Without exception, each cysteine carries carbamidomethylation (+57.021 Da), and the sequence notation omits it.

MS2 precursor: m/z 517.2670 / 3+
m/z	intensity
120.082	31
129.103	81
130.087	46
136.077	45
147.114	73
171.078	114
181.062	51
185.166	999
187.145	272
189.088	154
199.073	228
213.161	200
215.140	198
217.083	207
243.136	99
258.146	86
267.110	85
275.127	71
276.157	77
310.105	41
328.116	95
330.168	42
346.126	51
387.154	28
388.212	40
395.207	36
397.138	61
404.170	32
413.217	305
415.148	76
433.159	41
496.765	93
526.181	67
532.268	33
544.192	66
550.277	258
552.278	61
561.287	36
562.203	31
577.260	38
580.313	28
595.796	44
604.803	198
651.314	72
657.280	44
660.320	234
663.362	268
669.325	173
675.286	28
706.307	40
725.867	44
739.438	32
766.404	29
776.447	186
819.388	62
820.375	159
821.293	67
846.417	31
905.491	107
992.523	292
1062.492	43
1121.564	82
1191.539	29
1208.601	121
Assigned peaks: y1 +K (147.11) | y2 +E (276.16) | y3 +H (413.22) | y4 +H (550.28) | y5 +L (663.36) | y6 +I (776.45) | y7 +E (905.49) | y8 +S (992.52) | y8^2+ (496.77) | y9 +E (1121.56) | y9^2+ (561.29) | y10 +S (1208.60) | y10^2+ (604.80) | y11^2+ +E (669.33) | y12^2+ +I (725.87) | b2 +VI (213.16) | y1-H2O (129.10) | y1-NH3 (130.09) | y2-H2O (258.15) | y3-H2O (395.21) | y4-H2O (532.27) | y9-H2O^2+ (552.28) | y10-H2O^2+ (595.80) | y11-H2O^2+ (660.32) | a2 (185.17) | int. ES-CO (189.09) | int. ES-H2O (199.07) | int. IE-CO (215.14) | int. ES (217.08) | int. IE (243.14) | int. HE (267.11) | int. HH (275.13) | int. ESE-H2O (328.12) | int. IES (330.17) | int. ESE (346.13) | int. LHH (388.21) | int. HHE (404.17) | int. ESES (433.16)
Best match: VIESESEILHHEK
ID confidence: very strong
Modified residues: none | Calculated mass: 1548.7784 Da | Precursor mass error: +0.5 ppm | Matched intensity: 78% | Backbone bonds with an ion: 12 of 12 | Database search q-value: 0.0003 | Measured neutral mass: 1548.779 Da

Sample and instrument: The digestion used trypsin. The fragmentation method was HCD, and the measurements were made on Orbitrap Exploris 480.